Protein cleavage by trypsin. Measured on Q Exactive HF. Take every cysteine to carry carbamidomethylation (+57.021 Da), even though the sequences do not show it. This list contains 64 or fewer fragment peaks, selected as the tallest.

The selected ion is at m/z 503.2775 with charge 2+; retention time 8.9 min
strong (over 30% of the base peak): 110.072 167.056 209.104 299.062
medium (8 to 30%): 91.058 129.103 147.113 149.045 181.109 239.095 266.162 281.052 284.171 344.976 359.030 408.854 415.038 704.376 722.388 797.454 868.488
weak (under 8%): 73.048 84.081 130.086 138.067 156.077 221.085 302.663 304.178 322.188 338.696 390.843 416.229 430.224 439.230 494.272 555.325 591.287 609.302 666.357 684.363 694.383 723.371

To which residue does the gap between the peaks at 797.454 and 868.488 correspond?
Spacing 71.034 -> alanine (A), residue mass 71.037.

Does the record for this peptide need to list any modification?
None to report.

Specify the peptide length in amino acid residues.
Its length is 9 residues.

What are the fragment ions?
H immonium = 110.072, b2 = 209.104, a2 = 181.109, y2 = 284.171, y7 = 797.454, b7 = 722.388, y8 = 868.488, y2-H2O = 266.162, y1 = 147.113, y1-H2O = 129.103, b7-H2O = 704.376, b3-H2O = 304.178, p-H2O++ = 494.272, b6 = 609.302, b3 = 322.188, K-NH3 immonium = 84.081, y6 = 684.363, y1-NH3 = 130.086, b6-H2O = 591.287, y5 = 555.325, b8++ = 430.224, y6-H2O = 666.357

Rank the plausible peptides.
HAIEGTLHK (99%)

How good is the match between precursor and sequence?
theoretical_mz=503.2774; error=+0.1 ppm.

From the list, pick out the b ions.
b2, b3, b6, b7 and b8.

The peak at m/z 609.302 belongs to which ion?
m/z 609.302 represents b6, namely the first 6 residues (HAIEGT), charge 1+.